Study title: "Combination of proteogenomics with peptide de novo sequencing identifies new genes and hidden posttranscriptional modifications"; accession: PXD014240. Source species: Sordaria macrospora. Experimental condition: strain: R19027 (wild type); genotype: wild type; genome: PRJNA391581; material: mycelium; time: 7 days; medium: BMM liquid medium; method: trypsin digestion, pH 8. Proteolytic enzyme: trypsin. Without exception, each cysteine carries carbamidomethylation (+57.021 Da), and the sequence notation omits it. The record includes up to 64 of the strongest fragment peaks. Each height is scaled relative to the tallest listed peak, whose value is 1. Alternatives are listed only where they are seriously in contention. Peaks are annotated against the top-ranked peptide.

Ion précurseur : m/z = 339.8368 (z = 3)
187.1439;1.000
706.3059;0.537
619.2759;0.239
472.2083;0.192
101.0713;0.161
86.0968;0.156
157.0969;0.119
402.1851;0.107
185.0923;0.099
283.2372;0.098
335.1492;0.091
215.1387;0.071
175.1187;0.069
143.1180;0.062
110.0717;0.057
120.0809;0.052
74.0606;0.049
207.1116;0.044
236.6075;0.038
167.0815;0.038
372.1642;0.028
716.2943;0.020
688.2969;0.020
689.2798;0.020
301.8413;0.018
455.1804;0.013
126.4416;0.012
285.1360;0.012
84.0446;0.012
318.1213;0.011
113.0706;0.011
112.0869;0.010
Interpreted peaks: 74.0606: a1+ | 86.0968: Imm-L/I | 110.0717: Imm-H | 112.0869: Imm-R-NH3 | 120.0809: Imm-F | 157.0969: internal PS-CO | 167.0815: internal PS-H2O | 175.1187: y1+ | 185.0923: internal PS | 187.1439: a2+ | 215.1387: b2+ | 236.6075: y3++ | 285.1360: internal FH | 318.1213: y2-NH3+ | 335.1492: y2+ | 372.1642: internal SFH | 402.1851: y6++ | 455.1804: y3-NH3+ | 472.2083: y3+ | 619.2759: y4+ | 688.2969: y5-H2O+ | 689.2798: y5-NH3+ | 706.3059: y5+
Leading candidate: TIPSFHCR - 99%
Modifications: only the fixed ones; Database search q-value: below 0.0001; Neutral mass: 1016.489 Da; Residues whose order the peaks leave open: T1-I2